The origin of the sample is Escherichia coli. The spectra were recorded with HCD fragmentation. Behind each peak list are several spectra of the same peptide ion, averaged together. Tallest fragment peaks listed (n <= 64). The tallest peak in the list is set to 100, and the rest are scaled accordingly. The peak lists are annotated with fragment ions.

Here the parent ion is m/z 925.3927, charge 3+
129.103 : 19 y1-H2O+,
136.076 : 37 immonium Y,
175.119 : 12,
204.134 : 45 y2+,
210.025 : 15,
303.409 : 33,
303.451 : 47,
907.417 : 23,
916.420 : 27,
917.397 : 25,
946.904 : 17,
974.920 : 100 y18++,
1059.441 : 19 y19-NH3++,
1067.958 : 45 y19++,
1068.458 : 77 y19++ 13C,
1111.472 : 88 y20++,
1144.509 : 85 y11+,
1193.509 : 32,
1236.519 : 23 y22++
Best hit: GTGSSYSWGTTNMYHPDAIDEQGDGK
Estimated confidence: 60%